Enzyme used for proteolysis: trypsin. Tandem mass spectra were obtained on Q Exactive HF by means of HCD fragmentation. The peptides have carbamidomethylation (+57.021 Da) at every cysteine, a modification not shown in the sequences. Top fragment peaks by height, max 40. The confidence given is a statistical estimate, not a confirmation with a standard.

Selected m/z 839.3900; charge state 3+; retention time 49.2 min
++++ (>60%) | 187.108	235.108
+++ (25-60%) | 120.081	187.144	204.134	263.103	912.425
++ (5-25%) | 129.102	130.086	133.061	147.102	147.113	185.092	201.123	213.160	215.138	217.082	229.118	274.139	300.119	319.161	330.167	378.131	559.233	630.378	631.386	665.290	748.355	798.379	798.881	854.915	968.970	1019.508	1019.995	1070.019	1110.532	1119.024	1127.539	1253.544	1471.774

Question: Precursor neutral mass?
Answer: In daltons, 2515.148, from (m/z − 1.00728) × 3.

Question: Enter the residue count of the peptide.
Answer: Residues: 22.

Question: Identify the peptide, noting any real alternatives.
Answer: DFDTTLDLTQIRPYGDTMNDGK
Posterior probability: 99%
Not ruled out: none close

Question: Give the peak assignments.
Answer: 147.113 [y1], 204.134 [y2], 319.161 [y3], 665.290 [y6], 1253.544 [y11], 798.379 [y14 2+], 854.915 [y15 2+], 912.425 [y16 2+], 968.970 [y17 2+], 1019.508 [y18 2+], 1070.019 [y19 2+], 1127.539 [y20 2+], 263.103 [b2], 378.131 [b3], 129.102 [y1-H2O], 130.086 [y1-NH3], 187.108 [y2-NH3], 1119.024 [y20-NH3 2+], 235.108 [a2], 187.144 [internal-TL-CO], 201.123 [internal-LD-CO], 215.138 [internal-TL], 217.082 [internal-DT], 229.118 [internal-LD], 330.167 [internal-TLD], 120.081 [imm(F)], 798.881 [y14 2+ iso1]